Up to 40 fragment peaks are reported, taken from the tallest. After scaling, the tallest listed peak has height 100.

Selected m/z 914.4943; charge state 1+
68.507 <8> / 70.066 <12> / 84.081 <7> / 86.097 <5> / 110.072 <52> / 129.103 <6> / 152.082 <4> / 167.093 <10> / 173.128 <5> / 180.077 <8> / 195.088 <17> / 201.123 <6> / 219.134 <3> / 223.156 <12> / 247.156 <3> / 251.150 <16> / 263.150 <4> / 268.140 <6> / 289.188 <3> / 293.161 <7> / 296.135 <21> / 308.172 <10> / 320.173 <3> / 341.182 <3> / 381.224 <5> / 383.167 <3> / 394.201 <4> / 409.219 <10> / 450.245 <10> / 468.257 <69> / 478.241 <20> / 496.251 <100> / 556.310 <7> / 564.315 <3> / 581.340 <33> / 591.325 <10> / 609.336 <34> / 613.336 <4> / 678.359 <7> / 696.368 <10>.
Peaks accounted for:
219.134	y2 +TV
556.310	y5 +HIS
613.336	y6 +G
201.123	b2 +SL
496.251	b5 +TGH
609.336	b6 +I
696.368	b7 +S
341.182	b4-H2O
478.241	b5-H2O
591.325	b6-H2O
678.359	b7-H2O
173.128	a2
468.257	a5
581.340	a6
167.093	internal-GH-CO
195.088	internal-GH
223.156	internal-HI-CO
251.150	internal-HI
296.135	internal-TGH
308.172	internal-GHI
409.219	internal-LTGH
86.097	imm(L/I)
110.072	imm(H)
Suggested sequence: SLTGHISTV
Confidence in the match: 0.99
Calculated mass: 913.4869 Da
Mass error: +0.1 ppm
Intensity explained: 83%
Backbone bonds with an ion: 6 of 8
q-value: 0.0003
Taxon: Homo sapiens
Stretches of unproven order: S1-L2, T8-V9

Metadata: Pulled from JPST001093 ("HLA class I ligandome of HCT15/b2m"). Taxonomy: Homo sapiens. No enzymatic digestion preceded the measurement of these peptides. The experiment used Q Exactive as its mass spectrometer.